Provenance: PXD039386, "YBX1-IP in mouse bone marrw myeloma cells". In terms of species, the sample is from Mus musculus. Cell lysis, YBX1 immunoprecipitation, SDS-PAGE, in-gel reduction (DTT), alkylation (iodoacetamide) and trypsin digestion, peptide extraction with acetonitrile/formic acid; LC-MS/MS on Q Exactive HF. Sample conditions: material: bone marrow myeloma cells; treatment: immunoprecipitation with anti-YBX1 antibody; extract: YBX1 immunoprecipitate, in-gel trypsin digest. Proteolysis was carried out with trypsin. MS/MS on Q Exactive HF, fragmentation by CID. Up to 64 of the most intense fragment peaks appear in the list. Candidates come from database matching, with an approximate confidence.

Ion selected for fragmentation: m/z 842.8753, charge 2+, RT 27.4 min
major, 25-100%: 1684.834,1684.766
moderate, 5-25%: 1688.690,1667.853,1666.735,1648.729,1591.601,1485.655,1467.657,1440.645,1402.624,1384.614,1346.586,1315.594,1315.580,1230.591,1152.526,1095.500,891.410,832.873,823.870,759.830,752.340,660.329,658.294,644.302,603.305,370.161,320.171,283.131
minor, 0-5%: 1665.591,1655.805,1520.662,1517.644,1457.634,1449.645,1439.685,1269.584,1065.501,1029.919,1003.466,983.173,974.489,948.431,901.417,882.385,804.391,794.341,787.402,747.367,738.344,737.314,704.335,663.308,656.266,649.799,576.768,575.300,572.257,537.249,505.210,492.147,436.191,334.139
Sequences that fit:
1. YRPWGSGSGFGYSTY: confident
Modified residues: none | Chemical formula: C79H101N19O23 | Monoisotopic mass: 1683.7318 Da | Cleavages seen: 12 of 14 | From protein: Keratin-associated protein 7-1 (Krtap7-1, Q9D3I6) | Protein positions: 73-87 | Species: Mus musculus | Observed mass: 1683.736 Da
Peaks accounted for:
* 283.131 = y2 +TY
* 370.161 = y3 +S
* 737.314 = y6 +FGY
* 794.341 = y7 +G
* 320.171 = b2 +YR
* 603.305 = b4 +PW
* 660.329 = b5 +G
* 747.367 = b6 +S
* 804.391 = b7 +G
* 891.410 = b8 +S
* 948.431 = b9 +G
* 1095.500 = b10 +F
* 1152.526 = b11 +G
* 576.768 = b11^2
* 1315.580 = b12 +Y
* 658.294 = b12^2
* 1402.624 = b13 +S
* 752.340 = b14^2 +T
* 1384.614 = b13-18
* 1485.655 = b14-18